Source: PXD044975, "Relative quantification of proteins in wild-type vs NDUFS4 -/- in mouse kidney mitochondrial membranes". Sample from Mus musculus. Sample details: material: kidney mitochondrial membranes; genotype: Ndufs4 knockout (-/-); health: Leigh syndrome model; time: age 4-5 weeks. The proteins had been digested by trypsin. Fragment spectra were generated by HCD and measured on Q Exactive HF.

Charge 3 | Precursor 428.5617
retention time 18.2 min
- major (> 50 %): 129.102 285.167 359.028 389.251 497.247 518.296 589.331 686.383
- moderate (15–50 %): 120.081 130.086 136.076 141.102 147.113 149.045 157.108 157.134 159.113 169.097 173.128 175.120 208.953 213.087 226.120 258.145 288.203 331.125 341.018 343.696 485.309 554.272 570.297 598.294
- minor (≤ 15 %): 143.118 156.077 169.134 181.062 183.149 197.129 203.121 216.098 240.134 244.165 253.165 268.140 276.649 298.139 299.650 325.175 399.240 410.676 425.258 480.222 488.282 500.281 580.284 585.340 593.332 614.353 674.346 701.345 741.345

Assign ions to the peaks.
389.251,y_3 +LRT
518.296,y_4 +E
589.331,y_5 +A
686.383,y_6 +P
343.696,y_6++
285.167,b_2 +RQ
497.247,b_4 +PD
598.294,b_5 +T
299.650,b_5++
500.281,y_4-H2O
268.140,b_2-NH3
480.222,b_4-NH3
580.284,b_5-H2O
570.297,a_5
298.139,int(PAE)

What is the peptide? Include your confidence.
RQPDTPAELRT
ID confidence: 99%

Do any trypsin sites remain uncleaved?
Yes; the enzyme missed 2, after R1 and R10.

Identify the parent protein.
Maleylacetoacetate isomerase (Gstz1, Q9WVL0), residues 206 to 216.

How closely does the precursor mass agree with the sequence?
The deviation from the calculated m/z of 428.5616 is +0.2 ppm.

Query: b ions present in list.
b2, b4 and b5.